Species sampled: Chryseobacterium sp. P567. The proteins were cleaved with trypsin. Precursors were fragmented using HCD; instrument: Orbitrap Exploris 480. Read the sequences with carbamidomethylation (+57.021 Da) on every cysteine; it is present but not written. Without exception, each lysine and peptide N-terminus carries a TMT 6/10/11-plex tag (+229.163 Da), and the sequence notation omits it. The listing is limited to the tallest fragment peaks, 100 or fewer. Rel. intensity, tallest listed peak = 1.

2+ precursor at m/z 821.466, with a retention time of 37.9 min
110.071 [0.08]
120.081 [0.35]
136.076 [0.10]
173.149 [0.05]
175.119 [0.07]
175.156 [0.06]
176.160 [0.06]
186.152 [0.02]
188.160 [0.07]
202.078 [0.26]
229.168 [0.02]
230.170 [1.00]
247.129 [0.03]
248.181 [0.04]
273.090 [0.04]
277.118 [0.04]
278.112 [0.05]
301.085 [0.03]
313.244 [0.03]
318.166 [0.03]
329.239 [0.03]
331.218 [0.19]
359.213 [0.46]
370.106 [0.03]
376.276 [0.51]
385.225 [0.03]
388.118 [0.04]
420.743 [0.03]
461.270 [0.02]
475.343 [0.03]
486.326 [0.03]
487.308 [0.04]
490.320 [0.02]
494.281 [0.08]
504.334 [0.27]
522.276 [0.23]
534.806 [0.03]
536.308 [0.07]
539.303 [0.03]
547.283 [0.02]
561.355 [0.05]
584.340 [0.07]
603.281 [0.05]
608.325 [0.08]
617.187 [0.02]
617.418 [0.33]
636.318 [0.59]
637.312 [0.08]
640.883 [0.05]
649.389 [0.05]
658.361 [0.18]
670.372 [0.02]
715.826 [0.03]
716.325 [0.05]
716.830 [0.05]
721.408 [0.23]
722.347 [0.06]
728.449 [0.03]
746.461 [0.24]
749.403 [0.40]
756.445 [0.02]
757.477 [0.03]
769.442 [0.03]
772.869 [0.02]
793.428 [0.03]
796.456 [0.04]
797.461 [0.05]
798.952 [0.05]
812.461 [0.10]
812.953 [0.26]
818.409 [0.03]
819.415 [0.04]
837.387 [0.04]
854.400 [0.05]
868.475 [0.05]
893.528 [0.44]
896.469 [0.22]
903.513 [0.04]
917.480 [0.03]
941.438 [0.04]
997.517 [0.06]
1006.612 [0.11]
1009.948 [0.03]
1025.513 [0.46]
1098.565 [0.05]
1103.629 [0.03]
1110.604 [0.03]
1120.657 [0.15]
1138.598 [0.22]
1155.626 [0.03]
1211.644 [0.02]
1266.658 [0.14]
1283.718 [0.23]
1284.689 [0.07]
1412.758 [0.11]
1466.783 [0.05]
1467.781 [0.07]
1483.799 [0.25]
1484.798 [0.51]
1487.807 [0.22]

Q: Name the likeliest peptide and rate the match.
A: EYNIFELQK (0.99)

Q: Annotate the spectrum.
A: [(120.081, "immonium F"), (136.076, "immonium Y"), (230.170, "intact tag"), (277.118, "FE internal"), (278.112, "YN internal"), (331.218, "a1"), (359.213, "b1"), (376.276, "y1"), (486.326, "y2-H2O"), (487.308, "y2-NH3"), (494.281, "a2"), (504.334, "y2"), (522.276, "b2"), (608.325, "a3"), (617.418, "y3"), (636.318, "b3"), (721.408, "a4"), (728.449, "y4-H2O"), (746.461, "y4"), (749.403, "b4"), (812.461, "p-H2O++"), (812.953, "p-NH3++"), (868.475, "a5"), (893.528, "y5"), (896.469, "b5"), (997.517, "a6"), (1006.612, "y6"), (1025.513, "b6"), (1103.629, "y7-NH3"), (1110.604, "a7"), (1120.657, "y7"), (1138.598, "b7"), (1266.658, "b8"), (1283.718, "y8")]

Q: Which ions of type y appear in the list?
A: y1, y2, y3, y4, y5, y6, y7 and y8.

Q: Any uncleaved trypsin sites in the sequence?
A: No missed sites.

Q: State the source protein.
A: DNA polymerase III subunit delta (holA, A0A411DKW2, Chryseobacterium indologenes), residues 212 to 220.